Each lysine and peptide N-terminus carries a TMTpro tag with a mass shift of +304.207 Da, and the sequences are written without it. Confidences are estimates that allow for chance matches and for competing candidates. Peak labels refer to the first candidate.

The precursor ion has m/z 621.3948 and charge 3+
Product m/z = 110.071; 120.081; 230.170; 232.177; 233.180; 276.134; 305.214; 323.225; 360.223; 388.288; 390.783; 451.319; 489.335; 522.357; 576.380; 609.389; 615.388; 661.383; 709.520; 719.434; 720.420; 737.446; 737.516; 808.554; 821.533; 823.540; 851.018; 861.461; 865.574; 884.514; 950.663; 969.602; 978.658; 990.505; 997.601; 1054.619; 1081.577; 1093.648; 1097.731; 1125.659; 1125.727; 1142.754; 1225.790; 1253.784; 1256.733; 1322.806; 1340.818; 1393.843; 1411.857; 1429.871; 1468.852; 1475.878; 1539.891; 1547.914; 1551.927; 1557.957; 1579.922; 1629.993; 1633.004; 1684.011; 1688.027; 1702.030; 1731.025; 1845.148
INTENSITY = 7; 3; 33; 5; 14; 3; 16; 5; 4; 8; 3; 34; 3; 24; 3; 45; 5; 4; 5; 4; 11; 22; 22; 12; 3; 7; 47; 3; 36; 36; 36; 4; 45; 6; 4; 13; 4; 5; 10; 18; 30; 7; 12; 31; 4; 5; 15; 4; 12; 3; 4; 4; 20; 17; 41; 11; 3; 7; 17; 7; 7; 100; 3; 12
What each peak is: y1 +K at 451.319 | y2 +A at 522.357 | y3 +S at 609.389 | y4 +Q at 737.446 | y5 +F at 884.514 | y6 +I at 997.601 | y7 +G at 1054.619 | y8 +A at 1125.659 | b1 +K at 737.516 | b2 +A at 808.554 | b3 +G at 865.574 | b4 +I at 978.658 | b5 +F at 1125.727 | b6 +Q at 1253.784 | b7 +S at 1340.818 | b8 +A at 1411.857 | y4-18 at 719.434 | y4-17 at 720.420 | y4-18(2+) at 360.223 | b7-18 at 1322.806 | b8-18 at 1393.843 | a1 at 709.520 | a4 at 950.663 | a5 at 1097.731 | a6 at 1225.790 | prec-18(3+) at 615.388 | FQ internal at 276.134 | imm. F at 120.081 | cleaved tag at 305.214
What it could be:
1. KAGIFQSAK | near certain, 99%
Modifications: only the fixed ones
Elemental formula: C67[13C]21H147N15[15N]6O21
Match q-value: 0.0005
Protein match: Cytochrome c oxidase subunit 6C (Cox6c, Q9CPQ1)
Protein's organism: Mus musculus

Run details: Biological source: Mus musculus. Tissue pulverised in liquid nitrogen; whole-tissue lysate in Laemmli buffer or low-soluble fraction after SDS/water washes; S-Trap trypsin digestion, TMT16plex labelling, high-pH RP fractionation; nano-LC C18 on Orbitrap Fusion Lumos, positive DDA. Peptides were generated by digestion with trypsin. For these measurements the instrument was Orbitrap Fusion Lumos.